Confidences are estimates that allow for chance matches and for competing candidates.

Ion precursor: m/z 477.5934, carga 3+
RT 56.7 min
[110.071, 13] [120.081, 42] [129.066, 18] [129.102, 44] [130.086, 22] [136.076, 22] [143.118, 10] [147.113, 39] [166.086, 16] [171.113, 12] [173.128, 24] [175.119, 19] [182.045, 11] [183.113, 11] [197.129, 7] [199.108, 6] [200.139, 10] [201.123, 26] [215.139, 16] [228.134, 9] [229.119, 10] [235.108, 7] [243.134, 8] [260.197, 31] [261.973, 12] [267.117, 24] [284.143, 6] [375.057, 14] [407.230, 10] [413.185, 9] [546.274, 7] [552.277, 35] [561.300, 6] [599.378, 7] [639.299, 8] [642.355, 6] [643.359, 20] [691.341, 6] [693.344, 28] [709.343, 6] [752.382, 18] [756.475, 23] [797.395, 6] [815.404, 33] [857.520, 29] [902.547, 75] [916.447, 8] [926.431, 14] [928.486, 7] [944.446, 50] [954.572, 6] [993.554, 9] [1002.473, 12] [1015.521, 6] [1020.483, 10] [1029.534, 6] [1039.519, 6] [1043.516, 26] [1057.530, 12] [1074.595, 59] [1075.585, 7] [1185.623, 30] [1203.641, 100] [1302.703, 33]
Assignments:
147.11: y1 +K
260.20: y2 +L
599.38: y5 +PLE
902.55: y7 +FR
1074.60: y9 +GD
1203.64: y10 +E
1302.70: y11 +V
129.07: b2 +GA
228.13: b3 +V
129.10: y1-H2O
130.09: y1-NH3
1185.62: y10-H2O
200.14: a3
120.08: immonium F
Putative peptide: GAVEGDFRPLELK
Confidence: firm
PTMs: none
Precursor mass error: +1.3 ppm
Matched intensity: 43%
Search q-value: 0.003
Measured neutral mass: 1429.758 Da
Residues whose order the peaks leave open: G1-A2, G5-D6, F7-R8, P9-E11

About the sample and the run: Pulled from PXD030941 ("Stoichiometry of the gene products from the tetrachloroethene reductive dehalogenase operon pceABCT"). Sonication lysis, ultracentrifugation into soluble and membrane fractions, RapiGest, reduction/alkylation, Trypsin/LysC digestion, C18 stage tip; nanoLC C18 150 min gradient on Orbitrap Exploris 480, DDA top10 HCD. Enzyme used for proteolysis: trypsin. Measurements were performed with Orbitrap Exploris 480 as the instrument.